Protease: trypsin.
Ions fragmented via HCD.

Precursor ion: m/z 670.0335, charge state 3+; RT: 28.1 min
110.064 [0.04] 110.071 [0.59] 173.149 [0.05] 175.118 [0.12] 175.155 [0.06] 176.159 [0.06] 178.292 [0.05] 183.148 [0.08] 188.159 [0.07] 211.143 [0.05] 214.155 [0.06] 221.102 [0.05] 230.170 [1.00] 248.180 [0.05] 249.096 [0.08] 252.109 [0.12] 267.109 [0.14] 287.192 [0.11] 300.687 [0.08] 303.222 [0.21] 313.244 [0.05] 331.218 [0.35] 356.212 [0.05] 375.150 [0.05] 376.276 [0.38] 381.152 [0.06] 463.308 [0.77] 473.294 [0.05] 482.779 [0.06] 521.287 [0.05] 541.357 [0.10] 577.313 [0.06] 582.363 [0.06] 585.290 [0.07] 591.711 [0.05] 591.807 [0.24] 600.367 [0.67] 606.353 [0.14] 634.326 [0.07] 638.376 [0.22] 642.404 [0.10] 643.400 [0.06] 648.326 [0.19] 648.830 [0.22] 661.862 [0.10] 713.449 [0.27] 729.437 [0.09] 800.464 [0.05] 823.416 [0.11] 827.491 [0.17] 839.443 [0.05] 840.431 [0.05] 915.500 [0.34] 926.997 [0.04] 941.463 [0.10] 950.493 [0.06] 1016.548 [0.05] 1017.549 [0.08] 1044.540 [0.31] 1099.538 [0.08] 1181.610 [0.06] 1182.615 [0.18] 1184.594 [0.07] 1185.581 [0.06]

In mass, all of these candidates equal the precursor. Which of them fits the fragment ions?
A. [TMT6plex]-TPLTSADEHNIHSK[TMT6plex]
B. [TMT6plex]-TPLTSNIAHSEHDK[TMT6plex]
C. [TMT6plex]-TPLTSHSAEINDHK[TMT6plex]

The answer is [TMT6plex]-TPLTSADEHNIHSK[TMT6plex], option A. Count the b and y ions that match: 17 for A, 6 for B and 7 for C.

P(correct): 0.99
Marked peaks: 110.071 is H immonium, 183.148 is int(PL-CO), 211.143 is int(PL), 230.170 is cleaved tag, 249.096 is int(EH-H2O), 252.109 is int(HN), 267.109 is int(EH), 300.687 is y3 2+, 303.222 is a1, 331.218 is b1, 375.150 is int(TSAD), 376.276 is y1, 381.152 is int(EHN), 463.308 is y2, 482.779 is y6 2+, 541.357 is b3, 582.363 is y3-H2O, 585.290 is int(PLTSAD), 600.367 is y3, 642.404 is b4, 648.326 is b10 2+, 648.830 is b10 2+ 13C, 713.449 is y4, 729.437 is b5, 800.464 is b6, 827.491 is y5, 839.443 is y13 2+, 915.500 is b7, 1016.548 is a8, 1044.540 is b8, 1181.610 is b9